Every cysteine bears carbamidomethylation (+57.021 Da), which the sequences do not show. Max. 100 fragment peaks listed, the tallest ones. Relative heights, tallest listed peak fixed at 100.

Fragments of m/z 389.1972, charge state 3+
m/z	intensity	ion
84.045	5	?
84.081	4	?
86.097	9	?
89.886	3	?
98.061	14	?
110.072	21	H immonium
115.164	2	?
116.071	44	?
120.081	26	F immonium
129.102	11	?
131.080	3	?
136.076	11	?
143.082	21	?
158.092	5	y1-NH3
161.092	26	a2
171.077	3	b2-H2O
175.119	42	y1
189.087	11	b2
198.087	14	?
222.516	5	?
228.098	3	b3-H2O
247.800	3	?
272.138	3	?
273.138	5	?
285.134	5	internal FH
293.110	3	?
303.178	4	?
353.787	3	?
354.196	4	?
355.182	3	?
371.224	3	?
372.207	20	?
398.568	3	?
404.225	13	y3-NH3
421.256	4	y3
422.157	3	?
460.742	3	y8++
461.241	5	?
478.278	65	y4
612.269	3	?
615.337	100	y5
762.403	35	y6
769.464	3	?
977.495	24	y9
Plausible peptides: {"STGSAFHGFVR": "high, 99%"}
Intensity explained: 64%
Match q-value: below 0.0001
Source protein: Uricase (BJF96_g1871, A0A2J8EDF5)
Neutral mass: 1164.570 Da
Residues whose order the peaks leave open: S1-T2, S4-A5, F9-V10

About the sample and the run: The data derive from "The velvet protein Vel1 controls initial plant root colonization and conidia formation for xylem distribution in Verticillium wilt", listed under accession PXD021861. Sample origin: Verticillium dahliae JR2. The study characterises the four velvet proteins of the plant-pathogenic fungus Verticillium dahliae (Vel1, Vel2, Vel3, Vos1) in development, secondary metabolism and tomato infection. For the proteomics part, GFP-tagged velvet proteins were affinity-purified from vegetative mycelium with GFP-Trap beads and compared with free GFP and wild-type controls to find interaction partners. Sample conditions: strain: JR2; material: mycelium; medium: potato dextrose medium; time: 72 h growth; extract: GFP-Trap affinity pull-down. Digestion protease: trypsin. Source instrument: Q Exactive HF. Where isotope peaks gave a fragment's charge, it was converted to its singly charged m/z.